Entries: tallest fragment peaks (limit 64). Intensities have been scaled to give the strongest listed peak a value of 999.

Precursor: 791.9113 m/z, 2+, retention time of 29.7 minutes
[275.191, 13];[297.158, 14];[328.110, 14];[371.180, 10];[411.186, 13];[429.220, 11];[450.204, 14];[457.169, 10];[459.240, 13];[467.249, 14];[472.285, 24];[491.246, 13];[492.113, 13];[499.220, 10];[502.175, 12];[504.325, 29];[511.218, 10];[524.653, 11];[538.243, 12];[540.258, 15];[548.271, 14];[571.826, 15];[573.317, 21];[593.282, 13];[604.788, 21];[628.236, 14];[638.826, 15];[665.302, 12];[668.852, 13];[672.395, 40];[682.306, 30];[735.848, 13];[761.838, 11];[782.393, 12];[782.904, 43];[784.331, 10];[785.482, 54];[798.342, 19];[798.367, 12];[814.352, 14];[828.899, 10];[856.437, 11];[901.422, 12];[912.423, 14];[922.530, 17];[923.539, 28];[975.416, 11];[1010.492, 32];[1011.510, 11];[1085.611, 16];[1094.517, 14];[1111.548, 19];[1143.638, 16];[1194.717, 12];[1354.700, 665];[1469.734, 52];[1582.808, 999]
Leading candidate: LDPDGYHLVTPVEK
Confidence in the match: 0.99
Other candidates: -
Modifications: none
Formula: C72H111N17O23
Bond coverage: 8 of 13
Source protein: DUF1285 domain-containing protein (CCNA_00411, A0A0H3C596)
Position in protein: 71-84
Neutral mass: 1581.808 Da
Order not fixed by the main ion series: P3-G5, P11-K14
Annotated peaks: 472.285 y4, 573.317 y5, 672.395 y6, 785.482 y7, 922.530 y8, 1085.611 y9, 1354.700 y12, 1469.734 y13, 798.342 b7, 1010.492 b9, 1111.548 b10, 668.852 y12-H2O²⁺, 782.904 precursor-H2O²⁺, 1582.808 precursor

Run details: Sample from Caulobacter vibrioides NA1000. The sample: strain: NA1000; medium: PYE. Enzymatic digestion was performed using trypsin. Recorded on timsTOF Pro.